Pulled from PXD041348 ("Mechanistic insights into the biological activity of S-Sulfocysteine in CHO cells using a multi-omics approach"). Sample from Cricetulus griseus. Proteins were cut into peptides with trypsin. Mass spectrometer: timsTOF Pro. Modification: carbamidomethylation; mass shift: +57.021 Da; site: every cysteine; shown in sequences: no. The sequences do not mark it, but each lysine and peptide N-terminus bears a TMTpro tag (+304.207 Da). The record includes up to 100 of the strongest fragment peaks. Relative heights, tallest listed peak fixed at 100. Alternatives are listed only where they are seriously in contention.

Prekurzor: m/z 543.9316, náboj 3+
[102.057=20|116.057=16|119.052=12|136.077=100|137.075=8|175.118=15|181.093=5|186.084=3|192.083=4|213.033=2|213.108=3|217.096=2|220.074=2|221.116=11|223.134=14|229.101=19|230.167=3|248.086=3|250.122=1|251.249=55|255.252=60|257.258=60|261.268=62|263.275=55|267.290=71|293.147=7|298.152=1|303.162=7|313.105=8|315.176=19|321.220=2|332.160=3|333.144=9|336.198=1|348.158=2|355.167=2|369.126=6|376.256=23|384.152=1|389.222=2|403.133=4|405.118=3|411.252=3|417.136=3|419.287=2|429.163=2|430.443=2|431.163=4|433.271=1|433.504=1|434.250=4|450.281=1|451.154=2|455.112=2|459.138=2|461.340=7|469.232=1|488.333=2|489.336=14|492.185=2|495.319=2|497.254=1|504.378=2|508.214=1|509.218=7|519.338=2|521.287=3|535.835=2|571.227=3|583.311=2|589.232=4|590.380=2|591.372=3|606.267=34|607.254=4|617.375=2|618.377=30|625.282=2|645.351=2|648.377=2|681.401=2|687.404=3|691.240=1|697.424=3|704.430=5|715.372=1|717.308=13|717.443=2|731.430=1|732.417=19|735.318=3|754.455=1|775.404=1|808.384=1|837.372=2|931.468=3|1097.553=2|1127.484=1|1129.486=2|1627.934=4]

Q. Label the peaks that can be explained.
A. Imm-Y at 136.08 | y1 at 175.12 | y3-NH3 at 332.16 | b1 at 376.26 | a2 at 461.34 | b2 at 489.34 | y4-NH3 at 492.19 | y4 at 509.22 | y9 2+ at 571.23 | y5-NH3 at 589.23 | a3 at 590.38 | y5 at 606.27 | b3 at 618.38 | a4 at 704.43 | y6-H2O at 717.31 | b4 at 732.42 | y6 at 735.32

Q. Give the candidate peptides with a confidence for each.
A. ALENYEPCSSR 99%

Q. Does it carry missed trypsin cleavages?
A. It has none.

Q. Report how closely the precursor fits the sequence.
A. Against the calculated m/z of 543.9336, the error is -3.6 ppm.